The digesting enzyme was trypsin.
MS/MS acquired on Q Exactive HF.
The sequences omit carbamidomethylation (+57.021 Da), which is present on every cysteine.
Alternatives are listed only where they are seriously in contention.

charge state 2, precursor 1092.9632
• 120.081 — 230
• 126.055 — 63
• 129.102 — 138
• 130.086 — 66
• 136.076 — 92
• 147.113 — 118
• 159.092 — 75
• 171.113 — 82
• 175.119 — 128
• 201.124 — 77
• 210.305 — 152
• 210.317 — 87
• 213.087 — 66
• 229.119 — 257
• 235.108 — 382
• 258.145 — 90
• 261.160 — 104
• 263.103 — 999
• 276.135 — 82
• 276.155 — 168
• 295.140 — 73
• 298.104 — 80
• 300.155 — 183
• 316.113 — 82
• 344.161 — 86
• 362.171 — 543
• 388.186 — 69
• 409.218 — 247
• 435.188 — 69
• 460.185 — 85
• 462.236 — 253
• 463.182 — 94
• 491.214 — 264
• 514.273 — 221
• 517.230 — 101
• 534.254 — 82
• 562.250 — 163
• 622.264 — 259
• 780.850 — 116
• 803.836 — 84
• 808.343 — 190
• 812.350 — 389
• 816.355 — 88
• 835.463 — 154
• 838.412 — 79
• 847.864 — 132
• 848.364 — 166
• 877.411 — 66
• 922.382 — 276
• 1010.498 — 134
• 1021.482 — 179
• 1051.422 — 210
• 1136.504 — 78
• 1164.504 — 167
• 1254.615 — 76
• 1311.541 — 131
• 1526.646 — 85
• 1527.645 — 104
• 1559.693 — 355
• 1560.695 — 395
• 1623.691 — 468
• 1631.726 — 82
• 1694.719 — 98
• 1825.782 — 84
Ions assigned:
immonium F	120.081
y1-H2O	129.102
y1-NH3	130.086
y1	147.113
immonium W	159.092
internal-VE-CO	201.124
internal-VE	229.119
a2	235.108
y2-H2O	258.145
b2	263.103
y2	276.155
internal-VEA	300.155
b3-H2O	344.161
b3	362.171
internal-PSQM(ox)	460.185
y3	462.236
b4	491.214
a5	534.254
b5	562.250
y4	622.264
y12-NH3^2+	803.836
y5	808.343
y12^2+	812.350
y13^2+	847.864
y13^2+ isotope	848.364
y6	922.382
y7	1051.422
y8	1164.504
y9	1311.541
y11	1526.646
y11 isotope	1527.645
y12-CH4SO	1559.693
y12-CH4SO isotope	1560.695
y12	1623.691
y13	1694.719
Peptide matches:
1. DFVEAPSQM(ox)LENWCWEK, 90%
Monoisotopic mass: 2183.9292 Da | Precursor mass error: -8.0 ppm | Intensity explained: 72% | Backbone bonds with an ion: 14 of 16 | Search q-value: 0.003 | Observed mass: 2183.912 Da